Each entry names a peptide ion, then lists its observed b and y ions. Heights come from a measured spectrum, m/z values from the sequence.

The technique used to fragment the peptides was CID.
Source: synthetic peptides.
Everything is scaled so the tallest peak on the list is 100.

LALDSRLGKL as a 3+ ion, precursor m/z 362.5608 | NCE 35
451.28,100 = y8++
337.22,36 = y6++
486.80,36 = y9++
185.13,14 = b2
413.24,10 = b4
394.73,8 = y7++
413.74,2 = b8++
298.21,1 = b3
477.79,1 = b9++

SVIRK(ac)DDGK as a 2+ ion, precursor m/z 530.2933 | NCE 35
856.45,100 = b7
741.43,53 = b6
204.13,39 = y2
319.16,27 = y3
913.47,13 = b8
437.24,11 = y7++
873.48,6 = y7
187.11,5 = b2
428.73,4 = b7++
456.29,4 = b4
604.29,3 = y5
626.40,3 = b5
760.39,3 = y6
300.19,2 = b3
434.19,2 = y4
457.24,2 = b8++
486.78,2 = y8++

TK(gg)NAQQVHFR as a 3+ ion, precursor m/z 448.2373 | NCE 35
500.26,100 = y8++
442.73,79 = b7++
459.25,55 = y3
558.31,29 = y4
686.37,21 = y5
344.19,20 = b2
322.19,15 = y2
393.20,14 = b6++
329.17,12 = b5++
621.33,12 = y9++
230.13,11 = y3++
407.72,11 = y6++
511.26,10 = b8++
657.33,8 = b5
785.39,8 = b6
529.27,7 = b4
279.66,6 = y4++
175.12,5 = y1
458.24,4 = b3
584.80,4 = b9++
265.14,3 = b4++
814.43,3 = y6
343.69,2 = y5++
443.24,1 = y7++

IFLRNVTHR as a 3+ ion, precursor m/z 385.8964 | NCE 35
448.26,100 = y7++
521.80,43 = y8++
413.23,9 = y3
261.16,8 = b2
312.18,4 = y2
372.23,4 = b6++
175.12,2 = y1
391.72,2 = y6++
374.24,1 = b3

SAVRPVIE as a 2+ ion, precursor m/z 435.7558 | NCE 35
723.45,100 = b7
712.44,44 = y6
610.37,33 = b6
148.06,31 = y1
362.23,25 = b7++
261.14,19 = y2
613.37,19 = y5
414.25,17 = b4
457.27,16 = y4
159.08,11 = b2
258.14,6 = b3
356.72,5 = y6++

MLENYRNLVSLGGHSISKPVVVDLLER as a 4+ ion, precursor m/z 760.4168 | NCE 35
953.54,100 = y18++
1000.52,82 = b18++
853.48,72 = y16++
744.43,70 = y6
843.49,68 = y7
932.18,54 = y25+++
645.36,49 = y5
520.31,44 = y9++
837.11,41 = b23+++
530.33,38 = y4
727.93,37 = y13++
1039.61,33 = y9
936.48,32 = b17++
824.97,28 = y15++
889.16,24 = y24+++
910.03,23 = y17++
531.31,20 = y14+++
732.72,20 = b20+++
517.76,18 = b8++
667.35,18 = b11++
798.77,18 = b22+++
1034.51,17 = b8
1133.58,17 = b9
610.81,16 = b10++
1003.08,16 = y19++
636.03,15 = y18+++
792.90,15 = b14++
724.37,14 = b13++
942.56,14 = y8
796.46,13 = y14++
955.52,13 = b26+++
836.42,12 = b15++
892.96,12 = b16++
912.50,12 = b25+++
684.42,11 = y12++
699.70,11 = b19+++
417.25,10 = y3
921.42,9 = b7
607.02,8 = y17+++
695.86,8 = b12++
851.15,8 = y23+++
567.29,7 = b9++
627.87,7 = y11++
807.38,7 = b6
1220.61,7 = b10
1254.74,7 = y11
1333.69,7 = b11
461.22,6 = b7++
1098.58,6 = b20++
569.32,5 = y16+++
874.81,5 = b24+++
1447.74,5 = b13
584.36,4 = y10++
595.64,4 = b16+++
624.65,4 = b17+++
1148.12,4 = b21++
245.13,3 = b2
304.16,3 = y2
374.17,3 = b3
488.22,3 = b4
550.32,3 = y15+++
557.95,3 = b15+++
651.28,3 = b5
706.75,3 = y20+++
1390.71,3 = b12
404.19,2 = b6++
456.61,2 = y12+++
471.78,2 = y8++
485.62,2 = y13+++
1049.05,2 = b19++
1059.62,2 = y20++
1116.64,2 = y21++
1167.71,2 = y10
372.72,1 = y6++
422.25,1 = y7++
1311.71,1 = b24++

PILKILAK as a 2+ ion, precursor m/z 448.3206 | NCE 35
685.50,100 = y6
211.14,29 = b2
572.41,19 = y5
749.53,19 = b7
798.58,11 = y7
399.79,10 = y7++
678.49,9 = b6
324.23,8 = b3
218.15,7 = y2
147.11,5 = y1
331.23,5 = y3
565.41,5 = b5
343.25,2 = y6++
226.67,1 = b4++
375.27,1 = b7++
452.32,1 = b4